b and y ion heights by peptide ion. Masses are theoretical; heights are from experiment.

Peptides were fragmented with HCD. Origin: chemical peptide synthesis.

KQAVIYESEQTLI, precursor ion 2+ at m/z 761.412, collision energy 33
	132.102,14 "y1"
	245.186,50 "y2"
	257.161,15 "b2"
	328.198,20 "b3"
	346.234,5 "y3"
	352.211,3 "b6^2"
	416.732,7 "b7^2"
	427.266,57 "b4"
	460.248,4 "b8^2"
	474.292,3 "y4"
	524.769,4 "b9^2"
	540.350,100 "b5"
	588.798,2 "b10^2"
	639.322,16 "b11^2"
	703.414,39 "b6"
	832.456,52 "b7"
	919.488,26 "b8"
	1048.531,39 "b9"
	1176.589,17 "b10"
	1277.637,14 "b11"

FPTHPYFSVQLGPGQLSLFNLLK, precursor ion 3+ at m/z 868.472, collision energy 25
	147.113,10 "y1"
	260.197,9 "y2"
	373.281,5 "y3"
	483.235,6 "b4"
	487.324,8 "y4"
	489.229,5 "b8^2"
	602.793,56 "b10^2"
	615.366,100 "y11^2"
	634.392,15 "y5"
	643.877,61 "y12^2"
	659.335,11 "b11^2"
	687.846,19 "b12^2"
	700.419,24 "y13^2"
	743.351,5 "b6"
	764.448,5 "y14^2"
	828.912,17 "b15^2"
	834.508,51 "y7"
	885.454,19 "b16^2"
	890.420,10 "b7"
	947.592,24 "y8"
	1076.520,14 "b9"
	1132.672,9 "y10"
	1204.579,32 "b10"
	1229.725,45 "y11"
	1286.747,43 "y12"
	1317.663,31 "b11"
	1374.684,36 "b12"
	1399.831,11 "y13"

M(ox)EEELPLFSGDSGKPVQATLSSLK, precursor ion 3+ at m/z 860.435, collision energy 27
	147.113,1 "y1"
	260.197,1 "y2"
	277.085,19 "b2"
	347.229,1 "y3"
	406.128,15 "b3"
	434.261,2 "y4"
	522.308,2 "y10^2"
	535.170,23 "b4"
	547.345,1 "y5"
	586.356,1 "y11^2"
	614.867,1 "y12^2"
	648.255,13 "b5"
	648.393,1 "y6"
	658.383,3 "y13^2"
	715.896,1 "y14^2"
	719.430,2 "y7"
	744.407,4 "y15^2"
	787.923,10 "y16^2"
	847.488,2 "y8"
	858.391,1 "b7"
	861.457,21 "y17^2"
	917.999,3 "y18^2"
	946.557,1 "y9"
	966.525,100 "y19^2"
	1005.460,2 "b8"
	1023.068,18 "y20^2"
	1043.609,15 "y10"
	1087.589,14 "y21^2"
	1092.492,1 "b9"
	1152.110,16 "y22^2"
	1160.554,1 "b22^2"
	1171.704,1 "y11"
	1216.631,3 "y23^2"
	1228.726,1 "y12"
	1315.758,2 "y13"
	1430.785,1 "y14"
	1487.806,1 "y15"
	1574.838,2 "y16"
	1721.907,1 "y17"